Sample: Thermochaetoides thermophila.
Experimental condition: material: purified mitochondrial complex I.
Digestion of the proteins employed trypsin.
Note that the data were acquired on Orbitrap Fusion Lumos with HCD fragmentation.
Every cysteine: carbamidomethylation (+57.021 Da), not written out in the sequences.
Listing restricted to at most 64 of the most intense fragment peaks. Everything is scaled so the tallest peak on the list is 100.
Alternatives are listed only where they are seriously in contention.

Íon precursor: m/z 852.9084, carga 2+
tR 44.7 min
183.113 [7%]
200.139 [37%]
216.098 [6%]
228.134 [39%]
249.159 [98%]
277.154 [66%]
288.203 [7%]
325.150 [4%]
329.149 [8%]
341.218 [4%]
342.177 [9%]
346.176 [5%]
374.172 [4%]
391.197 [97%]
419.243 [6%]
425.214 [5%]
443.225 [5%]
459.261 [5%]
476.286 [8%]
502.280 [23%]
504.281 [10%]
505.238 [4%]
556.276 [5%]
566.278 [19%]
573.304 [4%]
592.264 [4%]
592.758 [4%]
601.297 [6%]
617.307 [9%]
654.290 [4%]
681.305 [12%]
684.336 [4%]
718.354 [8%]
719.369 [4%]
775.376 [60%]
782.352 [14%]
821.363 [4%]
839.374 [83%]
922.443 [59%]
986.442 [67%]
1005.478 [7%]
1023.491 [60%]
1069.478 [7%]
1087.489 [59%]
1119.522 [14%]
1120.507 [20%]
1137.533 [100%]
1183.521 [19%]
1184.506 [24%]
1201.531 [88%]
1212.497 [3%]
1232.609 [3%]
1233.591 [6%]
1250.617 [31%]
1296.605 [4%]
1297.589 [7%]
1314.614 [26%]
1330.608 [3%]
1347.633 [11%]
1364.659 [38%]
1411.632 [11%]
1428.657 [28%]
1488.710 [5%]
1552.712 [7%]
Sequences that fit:
1. YLNLNTFGTDM(ox)MLR, probability 90%
2. YLNLNTFGTDMM(ox)LR, probability 10%
Modifications: oxidation on M11
Molecular formula: C74H117N19O23S2
Calculated monoisotopic mass: 1703.8011 Da
Share of listed intensity explained: 90%
Protein match: Letm1 RBD domain-containing protein (CTHT_0073430, G0SHU7)
Residues: 340-353
Organism: Chaetomium thermophilum
Measured neutral mass: 1703.802 Da
Peaks accounted for (best match):
| m/z | ion |
|---|---|
| 288.203 | y2 |
| 419.243 | y3 |
| 566.278 | y4 |
| 681.305 | y5 |
| 782.352 | y6 |
| 839.374 | y7 |
| 986.442 | y8 |
| 1087.489 | y9 |
| 1201.531 | y10 |
| 1314.614 | y11 |
| 1428.657 | y12 |
| 277.154 | b2 |
| 391.197 | b3 |
| 504.281 | b4 |
| 719.369 | b6 |
| 502.280 | y4-64 |
| 617.307 | y5-64 |
| 718.354 | y6-64 |
| 775.376 | y7-64 |
| 821.363 | y7-18 |
| 922.443 | y8-64 |
| 1023.491 | y9-64 |
| 1069.478 | y9-18 |
| 1137.533 | y10-64 |
| 1183.521 | y10-18 |
| 1184.506 | y10-17 |
| 592.264 | y10-18(2+) |
| 592.758 | y10-17(2+) |
| 1250.617 | y11-64 |
| 1296.605 | y11-18 |
| 1297.589 | y11-17 |
| 1364.659 | y12-64 |
| 1411.632 | y12-17 |
| 374.172 | b3-17 |
| 601.297 | b5-17 |
| 249.159 | a2 |
| 476.286 | a4 |
| 200.139 | int LN-28 |
| 216.098 | int NT |
| 228.134 | int LN |
| 341.218 | int LNL |
| 342.177 | int NLN |
| 443.225 | int NLNT |